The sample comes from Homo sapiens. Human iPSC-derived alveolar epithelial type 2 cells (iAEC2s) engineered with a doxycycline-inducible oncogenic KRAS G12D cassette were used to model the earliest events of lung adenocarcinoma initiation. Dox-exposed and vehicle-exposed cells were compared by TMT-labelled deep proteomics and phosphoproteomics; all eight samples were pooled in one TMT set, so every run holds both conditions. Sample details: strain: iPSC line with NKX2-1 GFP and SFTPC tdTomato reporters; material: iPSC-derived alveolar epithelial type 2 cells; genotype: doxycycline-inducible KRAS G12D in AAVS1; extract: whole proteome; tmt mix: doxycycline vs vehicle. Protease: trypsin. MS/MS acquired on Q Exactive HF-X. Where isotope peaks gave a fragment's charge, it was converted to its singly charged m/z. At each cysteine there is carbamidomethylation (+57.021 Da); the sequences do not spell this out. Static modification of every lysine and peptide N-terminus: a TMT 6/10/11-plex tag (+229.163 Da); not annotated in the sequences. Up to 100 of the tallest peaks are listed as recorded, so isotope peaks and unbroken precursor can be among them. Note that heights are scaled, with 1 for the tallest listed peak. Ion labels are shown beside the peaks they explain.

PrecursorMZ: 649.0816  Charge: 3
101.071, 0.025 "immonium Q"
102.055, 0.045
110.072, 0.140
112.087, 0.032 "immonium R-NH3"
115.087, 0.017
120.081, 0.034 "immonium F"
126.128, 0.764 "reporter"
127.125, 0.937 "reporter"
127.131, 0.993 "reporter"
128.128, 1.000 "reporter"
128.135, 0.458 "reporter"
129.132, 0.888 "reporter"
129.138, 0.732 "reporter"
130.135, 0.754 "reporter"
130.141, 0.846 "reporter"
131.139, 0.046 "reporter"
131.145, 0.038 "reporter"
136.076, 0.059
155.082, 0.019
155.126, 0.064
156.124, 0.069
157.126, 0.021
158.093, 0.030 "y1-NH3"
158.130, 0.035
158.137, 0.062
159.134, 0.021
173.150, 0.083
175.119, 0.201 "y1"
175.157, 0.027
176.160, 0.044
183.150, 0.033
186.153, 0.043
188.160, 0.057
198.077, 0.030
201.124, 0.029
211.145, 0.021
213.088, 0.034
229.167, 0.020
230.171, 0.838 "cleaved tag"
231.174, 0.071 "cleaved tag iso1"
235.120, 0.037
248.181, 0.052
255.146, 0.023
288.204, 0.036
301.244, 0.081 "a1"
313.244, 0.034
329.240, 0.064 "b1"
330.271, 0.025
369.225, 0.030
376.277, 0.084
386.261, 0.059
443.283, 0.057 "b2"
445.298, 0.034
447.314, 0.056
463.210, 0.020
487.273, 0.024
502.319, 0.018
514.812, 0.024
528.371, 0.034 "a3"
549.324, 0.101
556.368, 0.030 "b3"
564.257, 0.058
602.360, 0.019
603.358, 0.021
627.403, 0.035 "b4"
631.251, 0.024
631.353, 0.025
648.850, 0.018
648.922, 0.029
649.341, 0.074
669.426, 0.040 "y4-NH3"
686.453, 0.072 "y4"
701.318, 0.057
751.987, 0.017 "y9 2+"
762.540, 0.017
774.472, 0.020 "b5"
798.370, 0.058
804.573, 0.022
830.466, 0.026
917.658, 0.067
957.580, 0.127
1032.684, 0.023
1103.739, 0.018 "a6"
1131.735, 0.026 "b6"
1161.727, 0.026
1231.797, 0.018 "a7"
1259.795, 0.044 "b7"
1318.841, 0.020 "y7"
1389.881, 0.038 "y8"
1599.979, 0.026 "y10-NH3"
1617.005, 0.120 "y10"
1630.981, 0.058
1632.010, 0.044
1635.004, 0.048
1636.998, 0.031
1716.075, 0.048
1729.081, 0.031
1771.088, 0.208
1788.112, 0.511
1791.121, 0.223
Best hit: VNLAFKQPGKR
Estimated confidence: 0.99
Competing matches: none found
Precursor mass error: -0.6 ppm
Matched intensity: 73%
Backbone bonds with an ion: 8 of 10
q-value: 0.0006
Source protein: Vacuolar protein sorting-associated protein 26A (VPS26A, O75436)
Location: 52-62
Neutral mass: 1944.223 Da
Order not shown by the fragments: P8-K10